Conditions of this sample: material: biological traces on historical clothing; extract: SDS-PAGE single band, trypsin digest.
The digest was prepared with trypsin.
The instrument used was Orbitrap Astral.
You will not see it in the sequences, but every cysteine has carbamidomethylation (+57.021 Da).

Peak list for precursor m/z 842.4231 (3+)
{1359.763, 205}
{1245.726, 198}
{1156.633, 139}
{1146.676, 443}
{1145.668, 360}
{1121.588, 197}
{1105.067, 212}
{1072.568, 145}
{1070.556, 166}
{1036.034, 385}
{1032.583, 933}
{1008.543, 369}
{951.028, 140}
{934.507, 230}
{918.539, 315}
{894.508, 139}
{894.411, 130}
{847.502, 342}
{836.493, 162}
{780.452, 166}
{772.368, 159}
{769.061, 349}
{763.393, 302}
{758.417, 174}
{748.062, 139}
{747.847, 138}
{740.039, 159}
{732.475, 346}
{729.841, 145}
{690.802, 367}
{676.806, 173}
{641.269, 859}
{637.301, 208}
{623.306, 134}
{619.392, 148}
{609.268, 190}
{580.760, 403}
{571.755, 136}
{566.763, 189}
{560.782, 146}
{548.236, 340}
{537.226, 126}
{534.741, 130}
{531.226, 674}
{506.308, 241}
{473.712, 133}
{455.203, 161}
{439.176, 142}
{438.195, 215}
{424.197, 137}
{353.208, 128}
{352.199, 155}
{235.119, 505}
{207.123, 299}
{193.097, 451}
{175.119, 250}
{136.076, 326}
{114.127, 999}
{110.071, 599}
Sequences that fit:
* GYPHGM[Oxidation]PTTHADVINADLLAFIR (confidence 0.99)
PTMs: oxidation on M6; Molecular formula: C113H173N31O33S; Theoretical neutral mass: 2524.2533 Da; Mass error: -2.3 ppm; Bonds covered: 13 of 22; Measured neutral mass: 2524.247 Da; Stretches of unproven order: G1-Y2, P3-H4, G5-H10, A20-I22
Matched peaks:
m/z 110.071: imm. H
m/z 136.076: imm. Y
m/z 175.119: y(1)
m/z 193.097: a(2)
m/z 207.123: int PH-CO
m/z 235.119: int PH
m/z 439.176: int PHGM[Oxidation]
m/z 455.203: b(4)
m/z 506.308: y(4)
m/z 548.236: b(10)++
m/z 619.392: y(5)
m/z 641.269: b(12)++
m/z 690.802: b(13)++
m/z 732.475: y(6)
m/z 769.061: y(21)+++
m/z 847.502: y(7)
m/z 894.411: b(9)-CH4SO
m/z 918.539: y(8)
m/z 1032.583: y(9)
m/z 1036.034: y(19)++
m/z 1145.668: y(10)
m/z 1146.676: y(10) iso1
m/z 1359.763: y(12)